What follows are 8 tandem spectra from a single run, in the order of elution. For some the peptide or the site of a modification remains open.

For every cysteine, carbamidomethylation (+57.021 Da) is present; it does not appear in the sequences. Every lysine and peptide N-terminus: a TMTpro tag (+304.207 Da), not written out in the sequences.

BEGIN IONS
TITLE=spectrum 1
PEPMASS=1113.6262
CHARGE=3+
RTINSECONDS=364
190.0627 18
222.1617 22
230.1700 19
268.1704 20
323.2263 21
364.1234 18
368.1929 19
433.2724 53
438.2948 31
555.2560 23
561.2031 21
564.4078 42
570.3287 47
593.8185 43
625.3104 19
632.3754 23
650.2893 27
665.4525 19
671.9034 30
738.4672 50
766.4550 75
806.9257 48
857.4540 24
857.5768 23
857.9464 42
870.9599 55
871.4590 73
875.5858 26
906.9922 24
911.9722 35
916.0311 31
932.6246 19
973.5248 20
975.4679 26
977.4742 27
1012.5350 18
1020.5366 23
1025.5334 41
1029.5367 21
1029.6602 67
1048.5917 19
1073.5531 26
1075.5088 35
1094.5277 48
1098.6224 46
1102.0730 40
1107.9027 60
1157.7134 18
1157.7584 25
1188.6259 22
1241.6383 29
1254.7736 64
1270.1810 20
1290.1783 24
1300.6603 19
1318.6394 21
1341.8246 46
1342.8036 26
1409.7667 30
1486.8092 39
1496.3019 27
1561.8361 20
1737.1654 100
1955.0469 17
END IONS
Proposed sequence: QHPVPPPAQNQNQVRSPGAPGPLTLK as its M+2 isotope 0.30; else QHPVPPPAQNQNQ(deam)VRSPGAPGPLTLK as its M+1 isotope 0.25; else QHPVPPPAQN(deam)QNQVRSPGAPGPLTLK as its M+1 isotope 0.15; else QHPVPPPAQNQN(deam)QVRSPGAPGPLTLK as its M+1 isotope 0.15
The 1 Da shift has two readings: isotope or deamidation.
Neutral mass: 3337.857 Da (M+2 peak)
Interpreted peaks, taking the likeliest candidate:
b1: 433.2724
y5²⁺: 438.2948
y2: 564.4078
b2: 570.3287
y3: 665.4525
b4: 766.4550
b12²⁺: 806.9257
y5-H2O: 857.5768
b13²⁺: 870.9599
b13²⁺ iso1: 871.4590
y5: 875.5858
b14-NH3²⁺: 911.9722
y6: 932.6246
y7: 1029.6602
y9: 1157.7134
y10: 1254.7736
y11: 1341.8246

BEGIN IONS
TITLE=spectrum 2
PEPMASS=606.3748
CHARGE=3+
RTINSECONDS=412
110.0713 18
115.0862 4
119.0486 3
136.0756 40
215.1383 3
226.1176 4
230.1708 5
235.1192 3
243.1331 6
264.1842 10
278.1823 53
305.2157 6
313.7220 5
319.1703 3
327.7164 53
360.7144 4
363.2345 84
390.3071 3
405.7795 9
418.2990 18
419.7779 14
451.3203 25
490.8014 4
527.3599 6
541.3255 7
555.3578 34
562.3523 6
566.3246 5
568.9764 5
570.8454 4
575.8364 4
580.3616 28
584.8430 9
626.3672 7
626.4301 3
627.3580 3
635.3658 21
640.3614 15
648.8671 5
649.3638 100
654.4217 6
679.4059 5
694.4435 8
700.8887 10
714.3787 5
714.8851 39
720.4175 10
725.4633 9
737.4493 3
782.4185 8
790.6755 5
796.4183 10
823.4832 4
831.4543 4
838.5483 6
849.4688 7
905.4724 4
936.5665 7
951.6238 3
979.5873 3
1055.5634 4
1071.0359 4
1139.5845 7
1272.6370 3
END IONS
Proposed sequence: LHVAILEREK as its M+1 isotope 0.90
Neutral mass: 1816.103 Da (M+1 peak)
Interpreted peaks:
Imm-H: 110.0713
int. LE-CO: 215.1383
int. LE: 243.1331
b2²⁺: 278.1823
tag ion: 305.2157
b3²⁺: 327.7164
b4²⁺: 363.2345
a1: 390.3071
b1: 418.2990
b5²⁺: 419.7779
y1: 451.3203
a2: 527.3599
b2: 555.3578
y2-H2O: 562.3523
y2: 580.3616
a3: 626.4301
b3: 654.4217
b4: 725.4633
b5: 838.5483
b6: 951.6238

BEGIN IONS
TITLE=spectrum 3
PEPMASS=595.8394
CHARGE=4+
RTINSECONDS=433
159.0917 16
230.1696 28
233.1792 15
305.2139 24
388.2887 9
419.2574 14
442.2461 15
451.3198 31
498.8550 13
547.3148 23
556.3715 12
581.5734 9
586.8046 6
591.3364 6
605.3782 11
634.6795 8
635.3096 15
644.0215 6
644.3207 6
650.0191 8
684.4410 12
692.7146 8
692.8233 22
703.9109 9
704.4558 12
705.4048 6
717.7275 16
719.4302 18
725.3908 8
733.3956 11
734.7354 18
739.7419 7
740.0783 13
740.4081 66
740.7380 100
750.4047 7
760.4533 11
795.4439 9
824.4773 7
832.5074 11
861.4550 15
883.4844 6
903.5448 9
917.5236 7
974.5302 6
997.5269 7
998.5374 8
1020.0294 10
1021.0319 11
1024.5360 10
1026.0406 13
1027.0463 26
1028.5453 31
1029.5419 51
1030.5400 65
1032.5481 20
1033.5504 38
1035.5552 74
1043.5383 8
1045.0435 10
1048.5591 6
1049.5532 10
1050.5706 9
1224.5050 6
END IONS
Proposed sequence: NQWQLSADDLKK and a sodium ion in place of a proton (+21.982 Da), position not fixed by the fragments 0.90
Neutral mass: 2379.328 Da
Interpreted peaks:
Imm-W: 159.0917
tag ion: 305.2139
b1: 419.2574
y1: 451.3198
y3²⁺: 498.8550
b2: 547.3148
y4²⁺: 556.3715
precursor-H2O⁴⁺: 591.3364
y7²⁺: 703.9109
a3: 705.4048
b3: 733.3956
y8²⁺: 760.4533
y9²⁺: 824.4773
b4: 861.4550
y10²⁺: 917.5236
b5: 974.5302

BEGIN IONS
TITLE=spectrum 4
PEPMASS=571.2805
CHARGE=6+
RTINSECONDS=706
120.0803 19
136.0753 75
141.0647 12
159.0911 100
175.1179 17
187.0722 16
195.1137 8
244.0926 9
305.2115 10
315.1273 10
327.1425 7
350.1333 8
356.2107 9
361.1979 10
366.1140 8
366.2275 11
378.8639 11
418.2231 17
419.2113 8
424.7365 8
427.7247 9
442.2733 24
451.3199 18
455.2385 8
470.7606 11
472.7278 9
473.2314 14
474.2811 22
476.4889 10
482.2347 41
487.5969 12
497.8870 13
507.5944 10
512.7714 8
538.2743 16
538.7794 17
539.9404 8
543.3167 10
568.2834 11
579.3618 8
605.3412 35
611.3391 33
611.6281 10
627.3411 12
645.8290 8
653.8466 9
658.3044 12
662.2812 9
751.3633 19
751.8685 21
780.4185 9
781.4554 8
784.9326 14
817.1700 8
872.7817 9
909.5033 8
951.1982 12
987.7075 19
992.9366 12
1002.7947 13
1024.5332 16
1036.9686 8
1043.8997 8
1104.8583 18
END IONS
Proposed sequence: HYPCTLVGTWNTWYGEQDQAVHLWR as its M+1 isotope 0.98
Neutral mass: 3421.639 Da (M+1 peak)
Interpreted peaks:
Imm-Y: 136.0753
Imm-W: 159.0911
y1: 175.1179
int. GE: 187.0722
int. QD: 244.0926
tag ion: 305.2115
int. GEQ: 315.1273
int. YGE: 350.1333
y2: 361.1979
b1: 442.2733
b5-H2O²⁺: 473.2314
y3: 474.2811
b5²⁺: 482.2347
y8²⁺: 512.7714
b6²⁺: 538.7794
precursor-NH3⁶⁺: 568.2834
b2: 605.3412
y4: 611.3391
y12²⁺: 751.3633
y12²⁺ iso1: 751.8685
y6: 781.4554
y7: 909.5033
y8: 1024.5332

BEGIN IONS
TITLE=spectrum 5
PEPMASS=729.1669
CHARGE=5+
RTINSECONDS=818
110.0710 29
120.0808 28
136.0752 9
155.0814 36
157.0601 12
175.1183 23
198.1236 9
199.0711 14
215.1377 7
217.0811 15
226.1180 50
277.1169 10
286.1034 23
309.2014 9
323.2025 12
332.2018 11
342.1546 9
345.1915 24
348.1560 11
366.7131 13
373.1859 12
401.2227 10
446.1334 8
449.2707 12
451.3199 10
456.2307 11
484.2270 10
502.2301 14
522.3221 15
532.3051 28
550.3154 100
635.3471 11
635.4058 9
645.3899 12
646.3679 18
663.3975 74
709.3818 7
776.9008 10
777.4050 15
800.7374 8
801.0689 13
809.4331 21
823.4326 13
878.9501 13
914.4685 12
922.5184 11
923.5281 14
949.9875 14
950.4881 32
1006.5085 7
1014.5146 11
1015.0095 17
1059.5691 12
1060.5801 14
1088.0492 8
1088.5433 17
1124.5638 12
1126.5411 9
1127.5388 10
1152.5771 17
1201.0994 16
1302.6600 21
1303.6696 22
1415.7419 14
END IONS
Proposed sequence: SGTICSSELPGAFEAAGFHLNEHLYNMIIR as its M+3 isotope 0.99
Neutral mass: 3640.798 Da (M+3 peak)
Interpreted peaks:
Imm-H: 110.0710
Imm-F: 120.0808
Imm-Y: 136.0752
int. PG: 155.0814
y1: 175.1183
int. SE-H2O: 199.0711
int. TI: 215.1377
int. SE: 217.0811
int. PGA: 226.1180
int. FE: 277.1169
int. GFH: 342.1546
int. AFE: 348.1560
int. PGAF: 373.1859
b2: 449.2707
int. PGAFE: 502.2301
a3: 522.3221
b3-H2O: 532.3051
b3: 550.3154
a4: 635.4058
b4-H2O: 645.3899
y5: 646.3679
b4: 663.3975
y12²⁺: 776.9008
y12²⁺ iso1: 777.4050
y21³⁺: 800.7374
y21³⁺ iso1: 801.0689
y6: 809.4331
b5: 823.4326
y14²⁺: 878.9501
y15²⁺: 914.4685
y7: 922.5184
y7 iso1: 923.5281
y16²⁺: 949.9875
y16²⁺ iso1: 950.4881
y17²⁺: 1014.5146
y17²⁺ iso1: 1015.0095
y8: 1059.5691
y8 iso1: 1060.5801
y18²⁺: 1088.0492
y18²⁺ iso1: 1088.5433
b8: 1126.5411
b8 iso1: 1127.5388
y10: 1302.6600
y10 iso1: 1303.6696
y11: 1415.7419

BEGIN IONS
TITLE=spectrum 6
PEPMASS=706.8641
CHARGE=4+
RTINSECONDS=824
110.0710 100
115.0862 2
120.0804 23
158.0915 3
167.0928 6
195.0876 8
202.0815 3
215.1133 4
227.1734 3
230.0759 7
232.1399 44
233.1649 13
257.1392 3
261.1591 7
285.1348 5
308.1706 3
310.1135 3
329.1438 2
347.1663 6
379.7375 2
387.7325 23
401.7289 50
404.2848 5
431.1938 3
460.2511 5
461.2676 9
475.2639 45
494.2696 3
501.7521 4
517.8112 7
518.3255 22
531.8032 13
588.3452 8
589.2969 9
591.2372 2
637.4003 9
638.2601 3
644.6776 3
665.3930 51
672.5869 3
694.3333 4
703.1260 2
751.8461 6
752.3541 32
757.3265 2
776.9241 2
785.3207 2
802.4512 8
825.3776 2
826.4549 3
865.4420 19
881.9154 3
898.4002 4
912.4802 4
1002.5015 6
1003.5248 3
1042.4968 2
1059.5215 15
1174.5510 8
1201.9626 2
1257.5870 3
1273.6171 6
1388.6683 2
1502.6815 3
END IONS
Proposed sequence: VNFHFILFN(deam)NVDGHLYELDGR 0.90; else VNFHFILFNN(deam)VDGHLYELDGR 0.05
The site of the modification is ambiguous.
Neutral mass: 2823.427 Da
Interpreted peaks, taking the likeliest candidate:
Imm-H: 110.0710
Imm-F: 120.0804
y1-NH3: 158.0915
int. GH-CO: 167.0928
int. GH: 195.0876
int. N(deam)N-CO: 202.0815
y2-NH3: 215.1133
int. IL: 227.1734
int. N(deam)N: 230.0759
y2: 232.1399
int. FI-CO: 233.1649
int. FH-CO: 257.1392
int. FI: 261.1591
int. FH: 285.1348
int. GHL: 308.1706
int. DGH: 310.1135
int. N(deam)NV: 329.1438
y3: 347.1663
b4²⁺: 401.7289
b1: 404.2848
y4: 460.2511
b5²⁺: 475.2639
y8²⁺: 501.7521
b2: 518.3255
b6²⁺: 531.8032
b7²⁺: 588.3452
y5: 589.2969
a3: 637.4003
b3: 665.3930
y12²⁺: 694.3333
y13²⁺: 751.8461
y6: 752.3541
b4: 802.4512
y14²⁺: 825.3776
y7: 865.4420
y15²⁺: 881.9154
y8: 1002.5015
y9-NH3: 1042.4968
y9: 1059.5215
y10: 1174.5510
y11: 1273.6171
y13: 1502.6815

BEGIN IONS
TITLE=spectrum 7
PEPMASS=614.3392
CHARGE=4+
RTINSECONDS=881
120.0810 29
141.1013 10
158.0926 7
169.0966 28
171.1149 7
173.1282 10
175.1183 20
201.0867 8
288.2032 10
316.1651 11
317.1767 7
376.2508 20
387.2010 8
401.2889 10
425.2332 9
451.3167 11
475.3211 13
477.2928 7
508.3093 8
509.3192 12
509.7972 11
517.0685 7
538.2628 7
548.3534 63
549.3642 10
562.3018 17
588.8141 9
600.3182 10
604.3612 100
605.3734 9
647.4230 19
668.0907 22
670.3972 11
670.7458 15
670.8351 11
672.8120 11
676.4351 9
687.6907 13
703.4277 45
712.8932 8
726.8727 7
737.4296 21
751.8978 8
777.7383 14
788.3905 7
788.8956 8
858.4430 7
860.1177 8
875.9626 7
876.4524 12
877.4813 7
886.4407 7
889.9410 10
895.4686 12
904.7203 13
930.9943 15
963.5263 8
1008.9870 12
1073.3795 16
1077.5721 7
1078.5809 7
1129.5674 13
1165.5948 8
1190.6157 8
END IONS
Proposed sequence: AVEVPAFASSLNSNDVFLLR as its M+1 isotope 0.99
Neutral mass: 2453.328 Da (M+1 peak)
Interpreted peaks:
Imm-F: 120.0810
int. PA-CO: 141.1013
y1-NH3: 158.0926
int. PA: 169.0966
y1: 175.1183
y2: 288.2032
int. PAF: 316.1651
b1: 376.2508
int. PAFA: 387.2010
y3: 401.2889
b2: 475.3211
y4: 548.3534
b3: 604.3612
y5: 647.4230
b4: 703.4277
y16²⁺: 875.9626
y8: 963.5263
y9: 1077.5721
y9 iso1: 1078.5809

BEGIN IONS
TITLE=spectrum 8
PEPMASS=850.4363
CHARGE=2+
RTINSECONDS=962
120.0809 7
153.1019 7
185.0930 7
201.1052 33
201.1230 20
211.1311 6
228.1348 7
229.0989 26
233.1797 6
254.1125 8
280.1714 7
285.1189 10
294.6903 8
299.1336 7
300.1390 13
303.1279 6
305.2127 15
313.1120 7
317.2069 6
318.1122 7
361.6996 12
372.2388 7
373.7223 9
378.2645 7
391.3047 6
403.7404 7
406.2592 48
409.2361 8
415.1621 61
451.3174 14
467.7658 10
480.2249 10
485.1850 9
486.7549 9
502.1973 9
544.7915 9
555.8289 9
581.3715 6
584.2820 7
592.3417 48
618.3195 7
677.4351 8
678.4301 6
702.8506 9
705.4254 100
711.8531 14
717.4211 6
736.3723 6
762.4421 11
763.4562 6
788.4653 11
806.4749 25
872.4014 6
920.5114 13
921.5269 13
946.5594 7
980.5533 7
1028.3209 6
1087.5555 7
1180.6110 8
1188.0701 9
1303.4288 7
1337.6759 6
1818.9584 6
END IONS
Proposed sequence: TWITNSPMADLF 0.55
Neutral mass: 1698.858 Da
Interpreted peaks:
Imm-F: 120.0809
int. TNS-H2O: 285.1189
int. NSP: 299.1336
int. PMA: 300.1390
int. TNS: 303.1279
tag ion: 305.2127
int. MAD: 318.1122
a1: 378.2645
b1: 406.2592
int. PMAD: 415.1621
b2: 592.3417
a3: 677.4351
b3: 705.4254
b4-H2O: 788.4653
b4: 806.4749
b5: 920.5114

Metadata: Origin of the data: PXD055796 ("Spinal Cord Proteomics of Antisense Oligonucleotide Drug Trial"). The sample originates from Homo sapiens. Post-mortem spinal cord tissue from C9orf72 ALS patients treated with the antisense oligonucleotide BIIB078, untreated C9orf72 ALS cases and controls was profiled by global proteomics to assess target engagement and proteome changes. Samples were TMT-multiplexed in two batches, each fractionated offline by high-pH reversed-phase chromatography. The sample: run type: fraction series; material: spinal cord tissue; extract: high-pH reversed-phase peptide fraction; fraction: 06. Cleaved with trypsin. Note that the data were acquired on Orbitrap Astral with HCD fragmentation.